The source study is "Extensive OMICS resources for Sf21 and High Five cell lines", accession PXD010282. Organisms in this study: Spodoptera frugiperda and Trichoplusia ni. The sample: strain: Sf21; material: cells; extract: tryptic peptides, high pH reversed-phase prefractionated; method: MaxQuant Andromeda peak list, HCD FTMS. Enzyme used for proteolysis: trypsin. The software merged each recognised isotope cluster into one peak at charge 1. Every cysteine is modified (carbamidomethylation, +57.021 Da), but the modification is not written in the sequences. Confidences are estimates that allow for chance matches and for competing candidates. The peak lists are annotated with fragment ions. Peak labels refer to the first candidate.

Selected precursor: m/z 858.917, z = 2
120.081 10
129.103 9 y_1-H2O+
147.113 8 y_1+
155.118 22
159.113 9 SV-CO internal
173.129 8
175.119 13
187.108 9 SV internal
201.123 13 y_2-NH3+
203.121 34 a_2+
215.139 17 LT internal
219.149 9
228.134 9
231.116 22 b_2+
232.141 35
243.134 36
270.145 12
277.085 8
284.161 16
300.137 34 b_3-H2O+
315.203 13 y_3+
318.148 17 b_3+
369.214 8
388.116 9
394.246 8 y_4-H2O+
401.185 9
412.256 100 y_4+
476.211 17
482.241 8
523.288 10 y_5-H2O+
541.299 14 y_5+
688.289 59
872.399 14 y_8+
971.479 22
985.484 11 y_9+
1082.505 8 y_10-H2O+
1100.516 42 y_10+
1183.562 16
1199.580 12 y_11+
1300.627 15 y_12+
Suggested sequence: VMSVTVDLTDDEPPAK
Estimated confidence: 0.90
Other candidates: none close
Modifications: none
Chemical formula: C73H121N17O28S
Monoisotopic mass: 1715.8288 Da
Matched intensity: 56%
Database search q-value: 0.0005
Residues whose order the peaks leave open: V1-M2, T9-D11, P14-A15